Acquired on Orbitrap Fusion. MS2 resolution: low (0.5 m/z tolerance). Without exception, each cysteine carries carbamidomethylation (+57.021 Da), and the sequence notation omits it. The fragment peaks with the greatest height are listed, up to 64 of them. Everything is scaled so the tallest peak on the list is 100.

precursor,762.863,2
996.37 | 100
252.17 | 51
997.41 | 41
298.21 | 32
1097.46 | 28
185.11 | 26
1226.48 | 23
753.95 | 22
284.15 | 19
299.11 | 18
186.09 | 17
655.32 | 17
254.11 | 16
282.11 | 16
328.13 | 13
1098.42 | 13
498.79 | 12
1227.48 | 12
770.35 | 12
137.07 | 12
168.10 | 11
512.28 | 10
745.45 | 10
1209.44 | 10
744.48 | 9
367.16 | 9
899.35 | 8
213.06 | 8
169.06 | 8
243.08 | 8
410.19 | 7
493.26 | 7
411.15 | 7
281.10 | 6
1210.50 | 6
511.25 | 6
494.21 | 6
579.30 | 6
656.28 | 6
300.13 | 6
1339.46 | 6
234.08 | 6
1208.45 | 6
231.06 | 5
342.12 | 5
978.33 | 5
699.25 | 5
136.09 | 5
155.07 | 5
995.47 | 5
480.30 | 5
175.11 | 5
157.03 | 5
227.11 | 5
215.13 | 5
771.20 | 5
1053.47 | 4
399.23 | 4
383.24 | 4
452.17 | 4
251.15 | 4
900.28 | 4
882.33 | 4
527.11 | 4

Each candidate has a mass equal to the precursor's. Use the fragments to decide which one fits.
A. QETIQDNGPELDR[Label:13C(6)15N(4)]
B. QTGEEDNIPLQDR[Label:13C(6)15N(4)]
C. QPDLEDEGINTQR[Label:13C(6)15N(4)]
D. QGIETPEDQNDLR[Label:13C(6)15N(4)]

Candidate D. Match counts for b and y ions: 5 for A, 4 for B, 3 for C and 14 for D.

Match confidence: 99%
Explained peaks: 185.11 (y1), 298.21 (y2), 527.11 (y4), 655.32 (y5), 770.35 (y6), 899.35 (y7), 996.37 (y8), 498.79 (y8++), 1097.46 (y9), 1226.48 (y10), 1339.46 (y11), 186.09 (b2), 299.11 (b3), 882.33 (y7-NH3), 978.33 (y8-H2O), 1208.45 (y10-H2O), 281.10 (b3-H2O), 282.11 (b3-NH3), 410.19 (b4-H2O), 511.25 (b5-H2O), 512.28 (b5-NH3), 1209.44 (b11-H2O), 168.10 (b2-H2O or y1-NH3), 753.95 (precursor-H2O++), 656.28 (y5 isotope), 771.20 (y6 isotope), 900.28 (y7 isotope), 997.41 (y8 isotope), 1098.42 (y9 isotope)